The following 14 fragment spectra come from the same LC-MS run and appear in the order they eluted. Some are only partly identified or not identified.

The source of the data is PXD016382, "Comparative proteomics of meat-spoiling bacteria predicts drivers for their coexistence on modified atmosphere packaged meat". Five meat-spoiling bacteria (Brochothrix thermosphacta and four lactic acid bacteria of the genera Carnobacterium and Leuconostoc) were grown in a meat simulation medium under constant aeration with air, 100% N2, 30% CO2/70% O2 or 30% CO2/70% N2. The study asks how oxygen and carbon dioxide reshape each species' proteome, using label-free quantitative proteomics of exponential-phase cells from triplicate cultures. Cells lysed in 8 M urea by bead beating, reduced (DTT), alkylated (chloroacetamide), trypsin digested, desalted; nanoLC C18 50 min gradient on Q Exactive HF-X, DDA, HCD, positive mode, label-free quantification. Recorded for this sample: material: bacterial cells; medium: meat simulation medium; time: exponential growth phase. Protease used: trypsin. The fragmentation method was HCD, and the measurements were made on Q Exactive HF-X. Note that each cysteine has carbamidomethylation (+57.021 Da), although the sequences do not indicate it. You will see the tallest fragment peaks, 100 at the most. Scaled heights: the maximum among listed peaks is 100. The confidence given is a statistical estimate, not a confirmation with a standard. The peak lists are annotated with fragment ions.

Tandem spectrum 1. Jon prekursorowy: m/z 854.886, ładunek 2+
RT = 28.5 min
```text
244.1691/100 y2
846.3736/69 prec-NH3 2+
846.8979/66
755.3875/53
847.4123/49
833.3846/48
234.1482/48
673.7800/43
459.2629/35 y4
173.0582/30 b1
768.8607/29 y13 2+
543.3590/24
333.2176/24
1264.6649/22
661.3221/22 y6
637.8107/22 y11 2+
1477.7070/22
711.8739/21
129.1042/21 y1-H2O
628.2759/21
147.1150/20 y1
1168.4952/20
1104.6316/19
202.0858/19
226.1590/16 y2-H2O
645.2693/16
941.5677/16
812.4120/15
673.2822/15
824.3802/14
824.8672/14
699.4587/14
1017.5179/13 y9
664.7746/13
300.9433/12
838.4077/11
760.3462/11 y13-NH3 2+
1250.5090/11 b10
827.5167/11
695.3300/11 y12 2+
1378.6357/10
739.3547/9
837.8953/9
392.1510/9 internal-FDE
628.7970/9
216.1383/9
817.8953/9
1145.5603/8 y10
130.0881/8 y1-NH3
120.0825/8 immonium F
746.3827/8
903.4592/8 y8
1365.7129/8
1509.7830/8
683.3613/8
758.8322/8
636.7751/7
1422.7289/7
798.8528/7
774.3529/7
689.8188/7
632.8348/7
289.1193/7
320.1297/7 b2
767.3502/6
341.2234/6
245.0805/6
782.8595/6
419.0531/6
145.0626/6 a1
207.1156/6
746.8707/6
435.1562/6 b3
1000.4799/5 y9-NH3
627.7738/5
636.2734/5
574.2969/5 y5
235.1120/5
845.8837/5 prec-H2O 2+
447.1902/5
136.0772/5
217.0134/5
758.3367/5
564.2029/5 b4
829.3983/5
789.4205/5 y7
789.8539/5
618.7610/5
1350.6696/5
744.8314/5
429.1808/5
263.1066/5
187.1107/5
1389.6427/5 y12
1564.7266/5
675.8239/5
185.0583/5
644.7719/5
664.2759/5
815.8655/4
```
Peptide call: (carb)-EFDEQNNKSDSQPK [strong, 90%]

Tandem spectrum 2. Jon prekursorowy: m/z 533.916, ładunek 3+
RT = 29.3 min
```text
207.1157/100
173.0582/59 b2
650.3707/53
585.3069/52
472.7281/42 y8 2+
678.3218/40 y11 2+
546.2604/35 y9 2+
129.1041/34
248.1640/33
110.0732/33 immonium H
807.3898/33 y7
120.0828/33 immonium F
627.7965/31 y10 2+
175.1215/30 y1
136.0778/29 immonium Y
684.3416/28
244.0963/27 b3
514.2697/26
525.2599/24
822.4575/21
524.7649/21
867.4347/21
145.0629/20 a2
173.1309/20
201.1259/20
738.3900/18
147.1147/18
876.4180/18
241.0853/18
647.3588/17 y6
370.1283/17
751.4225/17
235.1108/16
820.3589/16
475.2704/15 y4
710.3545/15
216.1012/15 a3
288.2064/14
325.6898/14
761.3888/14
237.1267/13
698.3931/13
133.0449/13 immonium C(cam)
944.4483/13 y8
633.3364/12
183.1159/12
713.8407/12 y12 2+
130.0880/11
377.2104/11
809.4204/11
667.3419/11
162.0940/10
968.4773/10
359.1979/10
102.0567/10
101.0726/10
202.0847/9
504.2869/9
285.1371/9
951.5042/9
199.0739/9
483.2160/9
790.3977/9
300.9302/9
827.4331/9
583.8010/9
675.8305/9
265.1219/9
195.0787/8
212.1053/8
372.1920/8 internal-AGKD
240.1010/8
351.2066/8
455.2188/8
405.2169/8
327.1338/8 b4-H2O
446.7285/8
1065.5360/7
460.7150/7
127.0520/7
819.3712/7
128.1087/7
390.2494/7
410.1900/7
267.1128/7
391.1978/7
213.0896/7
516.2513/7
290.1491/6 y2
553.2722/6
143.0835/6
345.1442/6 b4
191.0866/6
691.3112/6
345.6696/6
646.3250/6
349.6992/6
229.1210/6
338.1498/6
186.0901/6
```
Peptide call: DGATYFHCTAGKDR as its M+1 isotope [very strong, 99%]

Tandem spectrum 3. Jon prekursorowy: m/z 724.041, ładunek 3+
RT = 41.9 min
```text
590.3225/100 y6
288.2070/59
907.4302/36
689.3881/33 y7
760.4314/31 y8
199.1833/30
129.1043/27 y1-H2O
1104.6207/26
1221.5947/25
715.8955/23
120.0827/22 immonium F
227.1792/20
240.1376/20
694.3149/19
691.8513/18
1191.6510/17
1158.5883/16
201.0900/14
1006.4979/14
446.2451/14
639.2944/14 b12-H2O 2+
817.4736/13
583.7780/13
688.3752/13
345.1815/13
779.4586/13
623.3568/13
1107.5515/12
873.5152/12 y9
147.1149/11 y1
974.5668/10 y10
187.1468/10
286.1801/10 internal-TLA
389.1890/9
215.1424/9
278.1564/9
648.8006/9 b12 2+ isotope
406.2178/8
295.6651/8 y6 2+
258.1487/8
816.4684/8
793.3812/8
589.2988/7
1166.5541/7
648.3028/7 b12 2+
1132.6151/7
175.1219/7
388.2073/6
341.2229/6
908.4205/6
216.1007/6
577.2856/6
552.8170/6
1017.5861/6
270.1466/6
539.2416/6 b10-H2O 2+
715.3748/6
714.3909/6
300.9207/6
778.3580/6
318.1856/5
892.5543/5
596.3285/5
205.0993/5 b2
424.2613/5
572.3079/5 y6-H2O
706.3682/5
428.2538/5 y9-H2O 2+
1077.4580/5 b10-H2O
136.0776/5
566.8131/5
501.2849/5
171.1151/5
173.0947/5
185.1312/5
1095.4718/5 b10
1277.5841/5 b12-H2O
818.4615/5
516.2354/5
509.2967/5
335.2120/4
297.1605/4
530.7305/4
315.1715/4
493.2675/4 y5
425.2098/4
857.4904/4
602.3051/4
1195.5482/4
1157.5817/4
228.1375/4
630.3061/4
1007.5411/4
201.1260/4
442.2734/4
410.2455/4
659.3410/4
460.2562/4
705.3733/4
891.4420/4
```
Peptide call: FGDDTNKETSVTLAVPGSTTK as its M+2 isotope [strong, 90%]

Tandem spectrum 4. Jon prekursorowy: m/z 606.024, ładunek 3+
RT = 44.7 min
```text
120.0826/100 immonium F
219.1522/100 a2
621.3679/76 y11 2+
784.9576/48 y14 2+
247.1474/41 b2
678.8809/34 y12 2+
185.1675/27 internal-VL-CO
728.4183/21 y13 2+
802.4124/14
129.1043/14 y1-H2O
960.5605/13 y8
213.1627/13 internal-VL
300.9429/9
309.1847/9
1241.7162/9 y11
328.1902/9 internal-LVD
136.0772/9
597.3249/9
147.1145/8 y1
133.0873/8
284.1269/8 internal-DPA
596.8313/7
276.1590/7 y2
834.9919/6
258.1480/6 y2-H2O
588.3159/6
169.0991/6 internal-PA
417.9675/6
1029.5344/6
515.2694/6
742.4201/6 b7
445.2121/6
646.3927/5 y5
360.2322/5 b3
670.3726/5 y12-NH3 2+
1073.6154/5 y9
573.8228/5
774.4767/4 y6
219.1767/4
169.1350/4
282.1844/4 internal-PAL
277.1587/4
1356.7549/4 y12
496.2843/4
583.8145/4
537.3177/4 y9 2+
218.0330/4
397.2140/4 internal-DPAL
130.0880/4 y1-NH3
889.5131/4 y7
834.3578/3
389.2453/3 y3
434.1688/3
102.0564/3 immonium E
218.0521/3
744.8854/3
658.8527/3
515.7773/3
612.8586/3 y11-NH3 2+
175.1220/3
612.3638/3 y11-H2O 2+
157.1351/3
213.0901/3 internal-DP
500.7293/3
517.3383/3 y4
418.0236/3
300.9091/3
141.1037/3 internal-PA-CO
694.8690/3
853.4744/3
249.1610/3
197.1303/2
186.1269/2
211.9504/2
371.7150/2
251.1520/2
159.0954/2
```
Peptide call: FVLVDPALADKEKIEK as its M+1 isotope [very strong, 99%]

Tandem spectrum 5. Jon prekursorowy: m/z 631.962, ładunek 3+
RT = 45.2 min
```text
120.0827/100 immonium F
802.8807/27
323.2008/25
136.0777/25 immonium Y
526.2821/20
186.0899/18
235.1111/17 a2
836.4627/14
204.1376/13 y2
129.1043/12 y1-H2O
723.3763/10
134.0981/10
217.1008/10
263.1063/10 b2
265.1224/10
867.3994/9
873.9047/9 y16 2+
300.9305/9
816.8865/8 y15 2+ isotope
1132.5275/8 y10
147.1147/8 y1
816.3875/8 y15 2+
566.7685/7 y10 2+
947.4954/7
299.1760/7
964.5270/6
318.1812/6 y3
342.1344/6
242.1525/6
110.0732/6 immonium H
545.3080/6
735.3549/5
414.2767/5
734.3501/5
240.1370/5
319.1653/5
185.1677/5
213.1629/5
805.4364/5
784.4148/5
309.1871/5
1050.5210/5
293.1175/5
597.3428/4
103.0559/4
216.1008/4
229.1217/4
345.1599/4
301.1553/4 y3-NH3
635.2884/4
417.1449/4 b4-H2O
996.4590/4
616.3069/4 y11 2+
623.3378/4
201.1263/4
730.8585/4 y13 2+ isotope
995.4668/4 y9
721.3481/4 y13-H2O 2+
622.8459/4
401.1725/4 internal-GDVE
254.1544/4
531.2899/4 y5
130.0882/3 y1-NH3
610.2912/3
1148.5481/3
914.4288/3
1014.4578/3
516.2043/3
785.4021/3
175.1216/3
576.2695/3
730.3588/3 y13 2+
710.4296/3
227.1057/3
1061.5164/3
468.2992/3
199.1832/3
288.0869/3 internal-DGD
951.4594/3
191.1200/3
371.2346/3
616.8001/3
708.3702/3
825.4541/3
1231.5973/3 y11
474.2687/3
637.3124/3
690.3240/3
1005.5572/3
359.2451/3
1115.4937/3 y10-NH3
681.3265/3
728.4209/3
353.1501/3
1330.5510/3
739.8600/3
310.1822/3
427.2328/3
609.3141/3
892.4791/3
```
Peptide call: FDGDVEVHD(-h2o)GYFNVNGK [strong, 85%]

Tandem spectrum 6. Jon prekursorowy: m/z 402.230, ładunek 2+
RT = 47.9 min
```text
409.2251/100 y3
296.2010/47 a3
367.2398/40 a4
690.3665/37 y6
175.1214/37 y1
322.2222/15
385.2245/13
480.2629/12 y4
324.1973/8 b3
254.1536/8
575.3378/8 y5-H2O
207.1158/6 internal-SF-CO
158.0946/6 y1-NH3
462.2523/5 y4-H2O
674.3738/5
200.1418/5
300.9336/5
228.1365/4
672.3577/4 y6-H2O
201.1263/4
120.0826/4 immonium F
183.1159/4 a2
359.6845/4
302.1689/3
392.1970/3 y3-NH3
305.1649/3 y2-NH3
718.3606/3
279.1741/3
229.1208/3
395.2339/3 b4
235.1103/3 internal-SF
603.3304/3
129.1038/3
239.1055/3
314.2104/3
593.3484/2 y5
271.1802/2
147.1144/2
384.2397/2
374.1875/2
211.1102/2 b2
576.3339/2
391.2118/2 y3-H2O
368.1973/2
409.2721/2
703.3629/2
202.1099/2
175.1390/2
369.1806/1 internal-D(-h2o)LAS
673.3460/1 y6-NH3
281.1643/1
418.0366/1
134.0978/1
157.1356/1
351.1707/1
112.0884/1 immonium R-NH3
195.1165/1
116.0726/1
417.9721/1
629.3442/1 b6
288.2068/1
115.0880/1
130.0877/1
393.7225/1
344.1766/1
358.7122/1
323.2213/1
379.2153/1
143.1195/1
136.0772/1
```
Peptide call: LD(-h2o)LASFR [strong, 90%]

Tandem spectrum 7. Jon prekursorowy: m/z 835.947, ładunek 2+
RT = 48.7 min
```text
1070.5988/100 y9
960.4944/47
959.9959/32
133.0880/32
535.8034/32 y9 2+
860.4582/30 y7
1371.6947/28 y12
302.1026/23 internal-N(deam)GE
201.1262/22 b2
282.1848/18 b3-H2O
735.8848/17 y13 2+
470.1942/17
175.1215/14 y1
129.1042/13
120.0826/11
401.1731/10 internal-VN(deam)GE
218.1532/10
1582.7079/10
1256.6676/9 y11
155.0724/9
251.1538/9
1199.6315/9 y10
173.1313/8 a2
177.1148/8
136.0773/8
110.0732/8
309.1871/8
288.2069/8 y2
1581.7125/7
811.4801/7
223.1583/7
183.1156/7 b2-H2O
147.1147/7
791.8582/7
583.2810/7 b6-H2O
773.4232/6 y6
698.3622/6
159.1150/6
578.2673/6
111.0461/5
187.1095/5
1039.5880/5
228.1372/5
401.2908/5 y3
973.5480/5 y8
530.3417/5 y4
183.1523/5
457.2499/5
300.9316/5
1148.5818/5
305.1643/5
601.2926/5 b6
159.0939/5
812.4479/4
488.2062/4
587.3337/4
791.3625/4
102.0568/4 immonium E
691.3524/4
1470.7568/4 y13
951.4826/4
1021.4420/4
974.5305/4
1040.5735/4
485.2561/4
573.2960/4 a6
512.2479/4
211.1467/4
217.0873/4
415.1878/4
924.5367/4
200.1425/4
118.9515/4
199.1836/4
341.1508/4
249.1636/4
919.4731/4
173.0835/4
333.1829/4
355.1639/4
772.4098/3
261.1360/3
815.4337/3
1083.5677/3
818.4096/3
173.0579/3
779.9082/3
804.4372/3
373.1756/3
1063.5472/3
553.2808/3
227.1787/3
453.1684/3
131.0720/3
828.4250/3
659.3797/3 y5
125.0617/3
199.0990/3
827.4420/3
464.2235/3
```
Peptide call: ISVN(deam)GEPISNEEILR [very strong, 99%]

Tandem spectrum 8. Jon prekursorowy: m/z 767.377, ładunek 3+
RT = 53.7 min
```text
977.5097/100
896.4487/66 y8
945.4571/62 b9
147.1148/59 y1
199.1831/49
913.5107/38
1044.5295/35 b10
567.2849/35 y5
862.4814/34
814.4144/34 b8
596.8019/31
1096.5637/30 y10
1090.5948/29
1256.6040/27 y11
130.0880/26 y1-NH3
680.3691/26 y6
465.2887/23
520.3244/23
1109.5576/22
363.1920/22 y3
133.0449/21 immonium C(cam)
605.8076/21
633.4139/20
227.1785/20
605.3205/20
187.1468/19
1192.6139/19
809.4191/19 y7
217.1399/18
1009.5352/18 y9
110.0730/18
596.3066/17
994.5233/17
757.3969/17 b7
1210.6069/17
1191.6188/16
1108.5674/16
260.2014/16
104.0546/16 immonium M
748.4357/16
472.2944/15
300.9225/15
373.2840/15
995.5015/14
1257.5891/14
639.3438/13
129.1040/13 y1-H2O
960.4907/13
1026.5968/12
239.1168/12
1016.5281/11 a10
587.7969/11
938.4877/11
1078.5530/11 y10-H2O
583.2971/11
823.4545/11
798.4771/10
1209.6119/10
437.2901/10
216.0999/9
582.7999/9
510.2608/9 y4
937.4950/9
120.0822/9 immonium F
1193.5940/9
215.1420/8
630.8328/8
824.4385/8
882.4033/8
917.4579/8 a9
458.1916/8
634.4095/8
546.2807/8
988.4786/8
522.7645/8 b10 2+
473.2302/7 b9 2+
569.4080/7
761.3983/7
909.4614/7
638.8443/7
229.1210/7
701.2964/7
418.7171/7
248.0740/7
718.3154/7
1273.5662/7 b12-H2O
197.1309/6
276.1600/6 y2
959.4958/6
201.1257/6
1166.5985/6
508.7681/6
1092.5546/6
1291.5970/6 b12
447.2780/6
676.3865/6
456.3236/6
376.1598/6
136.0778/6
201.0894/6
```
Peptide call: IRGEVSN(deam)GMVCSLSELGFSEK [strong, 90%]

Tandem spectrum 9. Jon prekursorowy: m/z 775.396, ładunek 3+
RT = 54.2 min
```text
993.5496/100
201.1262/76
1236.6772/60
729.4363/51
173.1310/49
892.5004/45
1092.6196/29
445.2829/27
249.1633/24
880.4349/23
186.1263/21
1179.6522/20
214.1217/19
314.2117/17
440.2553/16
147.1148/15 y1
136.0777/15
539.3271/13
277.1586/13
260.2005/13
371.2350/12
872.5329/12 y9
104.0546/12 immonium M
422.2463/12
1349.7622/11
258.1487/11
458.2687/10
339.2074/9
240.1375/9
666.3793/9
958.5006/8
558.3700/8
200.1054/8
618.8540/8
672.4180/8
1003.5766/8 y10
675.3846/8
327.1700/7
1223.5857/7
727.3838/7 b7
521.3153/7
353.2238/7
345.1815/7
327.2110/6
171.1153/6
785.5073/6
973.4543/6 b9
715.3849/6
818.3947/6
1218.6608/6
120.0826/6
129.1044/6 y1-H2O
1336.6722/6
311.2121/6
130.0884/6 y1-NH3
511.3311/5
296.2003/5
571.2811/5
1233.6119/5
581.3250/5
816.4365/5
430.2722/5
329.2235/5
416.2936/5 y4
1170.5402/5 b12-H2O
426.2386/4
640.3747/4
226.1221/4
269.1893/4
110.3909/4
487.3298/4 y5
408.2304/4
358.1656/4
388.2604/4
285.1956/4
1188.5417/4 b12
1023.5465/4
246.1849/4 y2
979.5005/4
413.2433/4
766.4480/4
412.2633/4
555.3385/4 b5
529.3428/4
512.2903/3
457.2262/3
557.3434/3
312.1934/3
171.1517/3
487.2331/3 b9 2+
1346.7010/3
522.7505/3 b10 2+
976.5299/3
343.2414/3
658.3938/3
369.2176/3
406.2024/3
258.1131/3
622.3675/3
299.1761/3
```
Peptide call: RAVIDGDMDAGSMMSGQIAGLVK as its M+2 isotope [strong, 90%]

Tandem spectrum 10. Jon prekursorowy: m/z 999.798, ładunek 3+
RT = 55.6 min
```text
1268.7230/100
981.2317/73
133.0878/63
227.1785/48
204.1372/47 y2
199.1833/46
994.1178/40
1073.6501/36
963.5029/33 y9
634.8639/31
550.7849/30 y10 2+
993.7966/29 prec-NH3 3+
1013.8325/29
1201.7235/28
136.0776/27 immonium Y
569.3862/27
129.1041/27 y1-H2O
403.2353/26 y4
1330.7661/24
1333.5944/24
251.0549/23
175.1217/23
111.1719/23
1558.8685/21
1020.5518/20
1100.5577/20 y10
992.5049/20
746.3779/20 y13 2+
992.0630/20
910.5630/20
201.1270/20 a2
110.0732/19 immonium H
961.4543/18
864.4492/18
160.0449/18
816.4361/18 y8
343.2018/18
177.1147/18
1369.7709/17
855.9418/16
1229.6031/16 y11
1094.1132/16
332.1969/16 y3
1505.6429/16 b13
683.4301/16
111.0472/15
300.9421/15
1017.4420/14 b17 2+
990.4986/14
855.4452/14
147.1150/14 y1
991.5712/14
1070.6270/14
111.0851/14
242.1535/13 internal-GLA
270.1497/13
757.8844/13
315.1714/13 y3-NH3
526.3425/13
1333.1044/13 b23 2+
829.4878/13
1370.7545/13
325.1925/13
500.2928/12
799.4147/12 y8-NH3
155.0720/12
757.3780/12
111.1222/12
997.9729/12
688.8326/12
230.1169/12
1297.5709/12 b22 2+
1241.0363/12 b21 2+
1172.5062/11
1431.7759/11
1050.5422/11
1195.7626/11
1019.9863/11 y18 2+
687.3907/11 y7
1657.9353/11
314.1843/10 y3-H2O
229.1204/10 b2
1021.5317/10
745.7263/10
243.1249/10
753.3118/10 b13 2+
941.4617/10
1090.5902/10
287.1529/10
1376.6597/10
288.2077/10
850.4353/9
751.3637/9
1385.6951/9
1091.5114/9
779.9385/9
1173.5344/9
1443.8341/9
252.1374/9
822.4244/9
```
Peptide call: DLSENDRQDVMSDYVEHFENGLAQGK as its M+1 isotope [very strong, 99%]

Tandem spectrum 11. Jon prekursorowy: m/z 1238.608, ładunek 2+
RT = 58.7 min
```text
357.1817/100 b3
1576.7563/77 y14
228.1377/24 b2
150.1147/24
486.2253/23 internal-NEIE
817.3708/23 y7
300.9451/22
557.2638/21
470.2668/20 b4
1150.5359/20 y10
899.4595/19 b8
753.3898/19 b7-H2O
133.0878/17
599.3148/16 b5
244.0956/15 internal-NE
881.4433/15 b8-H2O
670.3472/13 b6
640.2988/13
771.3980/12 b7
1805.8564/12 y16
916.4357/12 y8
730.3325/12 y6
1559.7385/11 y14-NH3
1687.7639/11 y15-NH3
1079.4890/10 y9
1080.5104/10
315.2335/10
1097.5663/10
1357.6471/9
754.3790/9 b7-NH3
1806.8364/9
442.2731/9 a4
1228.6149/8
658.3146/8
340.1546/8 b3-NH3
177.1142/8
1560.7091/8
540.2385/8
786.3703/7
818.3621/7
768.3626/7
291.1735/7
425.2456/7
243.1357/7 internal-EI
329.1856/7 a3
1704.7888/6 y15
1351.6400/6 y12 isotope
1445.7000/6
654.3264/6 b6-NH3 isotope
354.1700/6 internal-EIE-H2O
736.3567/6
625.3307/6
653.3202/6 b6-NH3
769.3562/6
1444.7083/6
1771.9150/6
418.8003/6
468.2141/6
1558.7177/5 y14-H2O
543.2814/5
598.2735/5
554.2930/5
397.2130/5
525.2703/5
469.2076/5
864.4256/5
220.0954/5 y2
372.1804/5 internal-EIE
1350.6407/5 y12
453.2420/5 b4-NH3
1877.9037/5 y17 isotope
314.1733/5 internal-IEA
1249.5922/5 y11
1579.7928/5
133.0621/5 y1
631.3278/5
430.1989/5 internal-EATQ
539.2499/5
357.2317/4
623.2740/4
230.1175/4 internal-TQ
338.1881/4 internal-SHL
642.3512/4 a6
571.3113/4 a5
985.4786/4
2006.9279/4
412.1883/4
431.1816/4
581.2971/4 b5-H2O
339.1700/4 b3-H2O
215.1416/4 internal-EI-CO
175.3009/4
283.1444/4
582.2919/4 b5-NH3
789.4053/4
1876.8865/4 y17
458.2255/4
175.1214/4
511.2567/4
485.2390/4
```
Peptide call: INEIEATQPETVAYVSHLMESN as its M+1 isotope [very strong, 98%]

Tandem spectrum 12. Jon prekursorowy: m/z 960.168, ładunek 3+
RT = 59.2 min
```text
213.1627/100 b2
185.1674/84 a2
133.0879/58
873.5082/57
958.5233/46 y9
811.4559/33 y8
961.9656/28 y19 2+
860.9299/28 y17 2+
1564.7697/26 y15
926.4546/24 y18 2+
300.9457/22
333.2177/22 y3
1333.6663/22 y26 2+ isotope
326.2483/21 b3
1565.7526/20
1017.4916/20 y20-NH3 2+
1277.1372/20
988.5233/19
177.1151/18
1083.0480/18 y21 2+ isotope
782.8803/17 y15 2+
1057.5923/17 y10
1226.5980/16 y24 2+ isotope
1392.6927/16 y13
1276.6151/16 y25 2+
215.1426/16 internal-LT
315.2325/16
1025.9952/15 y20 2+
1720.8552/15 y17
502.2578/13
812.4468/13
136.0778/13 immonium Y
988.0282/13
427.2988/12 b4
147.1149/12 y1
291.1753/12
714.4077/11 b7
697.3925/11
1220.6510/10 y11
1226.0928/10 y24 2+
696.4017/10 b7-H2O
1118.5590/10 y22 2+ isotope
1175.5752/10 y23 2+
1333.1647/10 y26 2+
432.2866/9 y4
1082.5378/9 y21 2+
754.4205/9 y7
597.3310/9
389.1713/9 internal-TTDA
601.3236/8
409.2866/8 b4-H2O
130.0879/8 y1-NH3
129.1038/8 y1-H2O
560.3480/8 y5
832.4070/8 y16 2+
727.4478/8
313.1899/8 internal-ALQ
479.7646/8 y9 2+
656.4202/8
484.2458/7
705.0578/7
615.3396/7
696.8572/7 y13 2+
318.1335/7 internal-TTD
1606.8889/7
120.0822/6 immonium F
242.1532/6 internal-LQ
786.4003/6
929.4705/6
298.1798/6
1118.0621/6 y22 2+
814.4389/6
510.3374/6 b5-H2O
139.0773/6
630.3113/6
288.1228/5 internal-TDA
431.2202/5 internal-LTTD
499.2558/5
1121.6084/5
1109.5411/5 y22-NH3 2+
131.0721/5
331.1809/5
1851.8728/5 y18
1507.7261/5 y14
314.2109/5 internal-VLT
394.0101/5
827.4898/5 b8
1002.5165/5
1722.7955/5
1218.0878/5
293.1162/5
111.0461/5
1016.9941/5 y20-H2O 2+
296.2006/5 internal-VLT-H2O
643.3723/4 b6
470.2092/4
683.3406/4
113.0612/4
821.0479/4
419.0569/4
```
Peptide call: LVLTTDALQAMGVGDGDYVFGGHQVSVK as its M+1 isotope [moderate, 65%] or IVLTTDALQAMGVGDGDYVFGGHQVSVK as its M+1 isotope [very weak, 35%]

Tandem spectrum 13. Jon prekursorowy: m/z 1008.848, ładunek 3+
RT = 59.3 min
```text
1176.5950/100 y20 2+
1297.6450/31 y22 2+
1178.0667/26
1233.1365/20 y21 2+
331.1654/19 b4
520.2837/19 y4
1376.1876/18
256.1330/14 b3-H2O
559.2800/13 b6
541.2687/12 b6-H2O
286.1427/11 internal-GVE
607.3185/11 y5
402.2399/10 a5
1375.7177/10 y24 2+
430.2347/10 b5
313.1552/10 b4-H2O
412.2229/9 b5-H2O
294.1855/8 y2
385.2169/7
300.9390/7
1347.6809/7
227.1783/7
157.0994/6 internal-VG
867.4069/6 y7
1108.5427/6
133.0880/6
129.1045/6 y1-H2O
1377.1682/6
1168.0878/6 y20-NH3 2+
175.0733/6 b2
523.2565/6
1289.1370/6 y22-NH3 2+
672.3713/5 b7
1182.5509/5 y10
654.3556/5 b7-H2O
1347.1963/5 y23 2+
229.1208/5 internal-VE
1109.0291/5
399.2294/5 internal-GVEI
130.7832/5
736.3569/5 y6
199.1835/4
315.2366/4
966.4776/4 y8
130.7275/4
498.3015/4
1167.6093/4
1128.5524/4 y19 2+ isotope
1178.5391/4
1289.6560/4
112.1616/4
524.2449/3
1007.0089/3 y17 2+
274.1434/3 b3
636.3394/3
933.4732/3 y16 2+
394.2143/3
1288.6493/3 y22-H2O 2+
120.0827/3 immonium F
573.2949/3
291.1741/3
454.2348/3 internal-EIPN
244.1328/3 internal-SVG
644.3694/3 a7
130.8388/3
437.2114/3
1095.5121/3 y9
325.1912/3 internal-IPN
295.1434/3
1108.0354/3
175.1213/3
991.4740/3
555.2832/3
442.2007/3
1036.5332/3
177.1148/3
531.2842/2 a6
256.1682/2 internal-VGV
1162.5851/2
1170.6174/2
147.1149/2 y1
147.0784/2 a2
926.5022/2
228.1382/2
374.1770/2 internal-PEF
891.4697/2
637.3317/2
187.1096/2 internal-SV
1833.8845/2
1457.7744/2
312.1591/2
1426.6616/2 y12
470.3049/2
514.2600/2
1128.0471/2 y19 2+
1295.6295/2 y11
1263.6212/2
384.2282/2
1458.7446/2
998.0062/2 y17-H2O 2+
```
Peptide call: SSVGVEIPNQFSRPVMLSEVMESPEFK as its M+1 isotope [very strong, 99%]

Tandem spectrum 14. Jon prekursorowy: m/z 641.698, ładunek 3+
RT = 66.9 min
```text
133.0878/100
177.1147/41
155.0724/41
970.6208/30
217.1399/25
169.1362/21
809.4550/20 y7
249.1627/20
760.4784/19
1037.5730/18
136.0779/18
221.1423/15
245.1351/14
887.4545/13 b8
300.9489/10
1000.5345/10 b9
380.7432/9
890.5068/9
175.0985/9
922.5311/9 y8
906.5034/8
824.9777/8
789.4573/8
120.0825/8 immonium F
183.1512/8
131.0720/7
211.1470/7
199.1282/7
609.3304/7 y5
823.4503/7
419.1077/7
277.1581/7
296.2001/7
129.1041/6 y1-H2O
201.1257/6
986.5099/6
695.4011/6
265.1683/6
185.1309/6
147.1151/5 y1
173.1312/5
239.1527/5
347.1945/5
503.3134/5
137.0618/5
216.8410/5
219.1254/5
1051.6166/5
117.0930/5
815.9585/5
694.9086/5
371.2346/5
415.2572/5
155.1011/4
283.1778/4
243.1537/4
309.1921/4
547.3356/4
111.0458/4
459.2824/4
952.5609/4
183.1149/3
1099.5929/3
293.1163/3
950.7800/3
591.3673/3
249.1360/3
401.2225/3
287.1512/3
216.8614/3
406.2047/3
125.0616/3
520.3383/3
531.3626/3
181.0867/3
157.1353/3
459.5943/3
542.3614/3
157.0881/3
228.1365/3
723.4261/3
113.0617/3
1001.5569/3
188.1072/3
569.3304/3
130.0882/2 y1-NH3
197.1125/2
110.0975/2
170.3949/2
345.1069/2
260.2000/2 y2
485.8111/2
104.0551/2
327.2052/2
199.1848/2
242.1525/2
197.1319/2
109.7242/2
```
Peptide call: KTSLIDNDLISIFDSLK as its M+1 isotope [weak, 60%]